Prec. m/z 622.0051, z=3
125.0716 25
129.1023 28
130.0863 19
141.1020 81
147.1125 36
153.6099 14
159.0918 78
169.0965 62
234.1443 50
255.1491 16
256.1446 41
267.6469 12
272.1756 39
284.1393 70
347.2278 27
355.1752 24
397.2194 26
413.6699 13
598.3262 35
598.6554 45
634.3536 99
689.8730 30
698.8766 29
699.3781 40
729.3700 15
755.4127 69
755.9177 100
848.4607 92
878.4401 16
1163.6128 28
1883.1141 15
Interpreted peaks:
  755.9177 y14^2+ M+1
  634.3536 y12^2+
  848.4607 y15^2+
  141.1020 a2
  159.0918 immonium W
  284.1393 int PW
  755.4127 y14^2+
  169.0965 b2
  234.1443 y2
  598.6554 y16^3+ M+1
  256.1446 int PW-CO
  699.3781 y13^2+ M+1
  147.1125 y1
  598.3262 y16^3+
  689.8730 y13-H2O^2+
  698.8766 y13^2+
  129.1023 y1-H2O
  347.2278 y3
  397.2194 int PWL
  355.1752 b3
  130.0863 y1-NH3
  729.3700 y7-H2O
Suggested sequence: APWLEPLRGPN[Deamidated]GLDLSK, fair
Measured neutral mass: 1862.993 Da

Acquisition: Material from Physcomitrium patens was analysed. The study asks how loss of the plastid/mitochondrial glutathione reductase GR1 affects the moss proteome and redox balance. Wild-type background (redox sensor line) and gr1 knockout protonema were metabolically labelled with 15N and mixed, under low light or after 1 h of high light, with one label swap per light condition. Experimental condition: material: protonema; treatment: low light; mixed genotypes: wild type background (plastid roGFP2 sensor line) and gr1 knockout. Digestion protease: trypsin. Data were collected with HCD fragmentation on Q Exactive.